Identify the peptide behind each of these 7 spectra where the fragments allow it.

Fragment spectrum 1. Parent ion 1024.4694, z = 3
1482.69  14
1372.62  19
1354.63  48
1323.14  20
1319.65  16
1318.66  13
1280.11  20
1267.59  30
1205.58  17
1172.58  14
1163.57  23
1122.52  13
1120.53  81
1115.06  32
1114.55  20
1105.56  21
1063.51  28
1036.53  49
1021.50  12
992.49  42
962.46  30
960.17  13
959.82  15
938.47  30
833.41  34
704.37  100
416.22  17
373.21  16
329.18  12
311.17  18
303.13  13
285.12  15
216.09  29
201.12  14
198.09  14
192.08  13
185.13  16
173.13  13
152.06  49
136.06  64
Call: LSQSSQDSS(ph)PVR(+10)NLQSFGTEEPAYSTR(+10)
Assignment confidence: highly likely, 85%
Alternatives: LSQSSQDS(ph)SPVR(+10)NLQSFGTEEPAYSTR(+10), less likely, 15%
Same sequence; the site is what is uncertain.
Molecular formula: C112[13C]12H196N29[15N]8O51P
Precursor error: +2.6 ppm
Peaks accounted for under the best match:
1482.69  14 y13
1372.62  19 ?
1354.63  48 y12
1323.14  20 y24-H3PO4 2+
1319.65  16 ?
1318.66  13 ?
1280.11  20 ?
1267.59  30 y11
1205.58  17 ?
1172.58  14 ?
1163.57  23 ?
1122.52  13 ?
1120.53  81 y10
1115.06  32 y20-H3PO4 2+ iso1
1114.55  20 y20-H3PO4 2+
1105.56  21 ?
1063.51  28 y9
1036.53  49 y18 2+
1021.50  12 ?
992.49  42 ?
962.46  30 y8
960.17  13 ?
959.82  15 ?
938.47  30 y16 2+
833.41  34 y7
704.37  100 y6
416.22  17 b4
373.21  16 y3
329.18  12 b3
311.17  18 b3-H2O
303.13  13 SQS internal
285.12  15 SQS-H2O internal
216.09  29 ?
201.12  14 b2
198.09  14 ?
192.08  13 ?
185.13  16 y1
173.13  13 a2
152.06  49 ?
136.06  64 ?

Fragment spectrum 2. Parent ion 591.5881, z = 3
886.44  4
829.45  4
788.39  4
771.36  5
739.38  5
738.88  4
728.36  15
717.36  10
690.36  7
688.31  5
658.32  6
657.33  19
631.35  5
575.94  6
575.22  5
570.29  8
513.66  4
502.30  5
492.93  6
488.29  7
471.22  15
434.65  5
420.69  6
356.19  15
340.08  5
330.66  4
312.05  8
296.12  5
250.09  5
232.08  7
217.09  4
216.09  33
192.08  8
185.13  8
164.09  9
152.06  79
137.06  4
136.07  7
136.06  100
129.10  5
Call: S(ph)R(+10)TAS(ph)LTSAASVDGNR(+10)
Assignment confidence: about even, 60%
Alternatives: S(ph)R(+10)T(ph)ASLTSAASVDGNR(+10), less likely, 15%; SR(+10)T(ph)AS(ph)LTSAASVDGNR(+10), less likely, 15%
Same sequence; the site is what is uncertain.
Peaks accounted for under the best match:
886.44  4 y9
829.45  4 ?
788.39  4 ?
771.36  5 ?
739.38  5 ?
738.88  4 ?
728.36  15 y7
717.36  10 ?
690.36  7 ?
688.31  5 b6-H3PO4
658.32  6 y6 iso1
657.33  19 y6
631.35  5 ?
575.94  6 ?
575.22  5 b5-H3PO4
570.29  8 y5
513.66  4 ?
502.30  5 ?
492.93  6 ?
488.29  7 ?
471.22  15 y4
434.65  5 ?
420.69  6 ?
356.19  15 y3
340.08  5 ?
330.66  4 ?
312.05  8 ?
296.12  5 ?
250.09  5 ?
232.08  7 ?
217.09  4 ?
216.09  33 ?
192.08  8 ?
185.13  8 y1
164.09  9 ?
152.06  79 ?
137.06  4 ?
136.07  7 ?
136.06  100 ?
129.10  5 ?

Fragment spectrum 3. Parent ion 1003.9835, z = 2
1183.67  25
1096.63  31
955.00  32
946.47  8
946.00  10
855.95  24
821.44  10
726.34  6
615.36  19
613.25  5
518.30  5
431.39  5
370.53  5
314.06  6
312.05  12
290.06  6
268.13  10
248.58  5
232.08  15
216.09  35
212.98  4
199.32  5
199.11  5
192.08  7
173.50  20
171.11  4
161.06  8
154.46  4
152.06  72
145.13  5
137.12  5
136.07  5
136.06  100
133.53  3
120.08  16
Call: not identified

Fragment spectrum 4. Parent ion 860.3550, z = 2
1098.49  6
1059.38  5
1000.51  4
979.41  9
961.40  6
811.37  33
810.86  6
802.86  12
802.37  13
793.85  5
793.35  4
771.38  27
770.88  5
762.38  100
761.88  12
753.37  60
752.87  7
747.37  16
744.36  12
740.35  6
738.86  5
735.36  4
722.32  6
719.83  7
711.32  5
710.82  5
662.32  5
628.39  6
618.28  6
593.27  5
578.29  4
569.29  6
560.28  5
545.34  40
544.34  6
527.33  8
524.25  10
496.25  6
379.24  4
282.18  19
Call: LSGEHSES(ph)ST(ph)PR(+10)PR(+10)
Assignment confidence: less likely, 30%
Alternatives: LSGEHS(ph)ESST(ph)PR(+10)PR(+10), less likely, 30%; LSGEHSESS(ph)T(ph)PR(+10)PR(+10), less likely, 20%
Same sequence; the site is what is uncertain.
Peaks accounted for under the best match:
1098.49  6 y9-H3PO4
1059.38  5 ?
1000.51  4 ?
979.41  9 ?
961.40  6 ?
811.37  33 prec-H3PO4 2+
810.86  6 ?
802.86  12 ?
802.37  13 ?
793.85  5 ?
793.35  4 ?
771.38  27 ?
770.88  5 ?
762.38  100 ?
761.88  12 ?
753.37  60 ?
752.87  7 ?
747.37  16 ?
744.36  12 ?
740.35  6 ?
738.86  5 ?
735.36  4 ?
722.32  6 b7-H2O
719.83  7 ?
711.32  5 y12-H3PO4 2+
710.82  5 ?
662.32  5 ?
628.39  6 y5-H3PO4
618.28  6 y10-H3PO4 2+
593.27  5 b6-H2O
578.29  4 ?
569.29  6 ?
560.28  5 ?
545.34  40 y4
544.34  6 ?
527.33  8 y4-H2O
524.25  10 b5
496.25  6 a5
379.24  4 ?
282.18  19 y2

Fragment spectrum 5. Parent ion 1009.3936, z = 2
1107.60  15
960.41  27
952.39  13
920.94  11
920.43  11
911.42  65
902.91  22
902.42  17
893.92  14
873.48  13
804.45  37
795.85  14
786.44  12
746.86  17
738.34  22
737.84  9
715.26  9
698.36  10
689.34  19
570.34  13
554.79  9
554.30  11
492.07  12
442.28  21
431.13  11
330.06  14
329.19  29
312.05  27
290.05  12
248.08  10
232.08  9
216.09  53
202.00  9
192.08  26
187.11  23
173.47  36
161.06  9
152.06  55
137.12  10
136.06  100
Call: DVDDGSGS(ph)PHS(ph)PHQLSSK(+8)
Assignment confidence: more likely than not, 75%
Alternatives: DVDDGS(ph)GSPHS(ph)PHQLSSK(+8), less likely, 20%
Same sequence; the site is what is uncertain.
Peaks accounted for under the best match:
1107.60  15 y10-H3PO4
960.41  27 prec-H3PO4 2+
952.39  13 ?
920.94  11 ?
920.43  11 ?
911.42  65 ?
902.91  22 y17-H3PO4 2+
902.42  17 ?
893.92  14 ?
873.48  13 y8-H3PO4
804.45  37 y7
795.85  14 y15-H3PO4 2+
786.44  12 y7-H2O
746.86  17 ?
738.34  22 y14-H3PO4 2+
737.84  9 ?
715.26  9 b8-H3PO4
698.36  10 ?
689.34  19 ?
570.34  13 y5
554.79  9 y10-H3PO4 2+ iso1
554.30  11 y10-H3PO4 2+
492.07  12 ?
442.28  21 y4
431.13  11 ?
330.06  14 ?
329.19  29 y3
312.05  27 ?
290.05  12 ?
248.08  10 ?
232.08  9 ?
216.09  53 ?
202.00  9 ?
192.08  26 ?
187.11  23 a2
173.47  36 ?
161.06  9 ?
152.06  55 ?
137.12  10 y1-H2O
136.06  100 ?

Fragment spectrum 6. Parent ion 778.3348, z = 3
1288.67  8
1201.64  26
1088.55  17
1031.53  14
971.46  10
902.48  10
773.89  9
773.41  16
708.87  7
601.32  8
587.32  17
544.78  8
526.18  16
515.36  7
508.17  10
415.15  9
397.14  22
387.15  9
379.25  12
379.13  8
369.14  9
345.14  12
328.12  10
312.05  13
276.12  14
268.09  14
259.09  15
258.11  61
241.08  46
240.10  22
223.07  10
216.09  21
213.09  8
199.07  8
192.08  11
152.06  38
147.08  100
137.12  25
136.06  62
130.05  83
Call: K(+8)LEK(+8)EEEEGISQES(ph)SEEEQ
Assignment confidence: about even, 55%
Alternatives: K(+8)LEK(+8)EEEEGISQESS(ph)EEEQ, about even, 40%
Same sequence; the site is what is uncertain.
Peaks accounted for under the best match:
1288.67  8 b11
1201.64  26 b10
1088.55  17 b9
1031.53  14 b8
971.46  10 ?
902.48  10 b7
773.89  9 ?
773.41  16 ?
708.87  7 b12 2+
601.32  8 b10 2+
587.32  17 ?
544.78  8 b9 2+
526.18  16 ?
515.36  7 b4
508.17  10 ?
415.15  9 ?
397.14  22 ?
387.15  9 y3-H2O
379.25  12 b3
379.13  8 ?
369.14  9 ?
345.14  12 SQE internal
328.12  10 ?
312.05  13 ?
276.12  14 y2
268.09  14 ?
259.09  15 y2-NH3
258.11  61 y2-H2O
241.08  46 ?
240.10  22 ?
223.07  10 ?
216.09  21 ?
213.09  8 ?
199.07  8 ?
192.08  11 ?
152.06  38 ?
147.08  100 y1
137.12  25 ?
136.06  62 ?
130.05  83 y1-NH3

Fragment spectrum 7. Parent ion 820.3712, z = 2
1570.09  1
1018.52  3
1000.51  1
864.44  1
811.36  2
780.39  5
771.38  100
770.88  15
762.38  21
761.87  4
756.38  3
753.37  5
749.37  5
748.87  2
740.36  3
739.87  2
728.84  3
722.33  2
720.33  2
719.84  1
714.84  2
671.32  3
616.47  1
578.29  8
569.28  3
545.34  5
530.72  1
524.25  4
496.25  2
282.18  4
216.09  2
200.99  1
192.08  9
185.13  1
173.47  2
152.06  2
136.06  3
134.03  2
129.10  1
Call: LSGEHS(ph)ESSTPR(+10)PR(+10)
Assignment confidence: less likely, 30%
Alternatives: LSGEHSESST(ph)PR(+10)PR(+10), less likely, 25%; LSGEHSES(ph)STPR(+10)PR(+10), less likely, 20%; LSGEHSESS(ph)TPR(+10)PR(+10), less likely, 20%
Same sequence; the site is what is uncertain.
Peaks accounted for under the best match:
1570.09  1 ?
1018.52  3 y9-H3PO4
1000.51  1 ?
864.44  1 ?
811.36  2 prec-H2O 2+
780.39  5 ?
771.38  100 prec-H3PO4 2+
770.88  15 ?
762.38  21 ?
761.87  4 ?
756.38  3 ?
753.37  5 ?
749.37  5 ?
748.87  2 ?
740.36  3 ?
739.87  2 ?
728.84  3 ?
722.33  2 b7-H3PO4
720.33  2 y12 2+
719.84  1 ?
714.84  2 y13-H3PO4 2+
671.32  3 y12-H3PO4 2+
616.47  1 ?
578.29  8 y10-H3PO4 2+
569.28  3 ?
545.34  5 y4
530.72  1 ?
524.25  4 b5
496.25  2 a5
282.18  4 y2
216.09  2 ?
200.99  1 ?
192.08  9 ?
185.13  1 y1
173.47  2 ?
152.06  2 ?
136.06  3 ?
134.03  2 ?
129.10  1 ?

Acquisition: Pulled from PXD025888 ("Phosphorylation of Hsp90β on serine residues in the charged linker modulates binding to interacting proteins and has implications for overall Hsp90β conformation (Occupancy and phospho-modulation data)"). Taxon: Homo sapiens. Recorded on Orbitrap Fusion.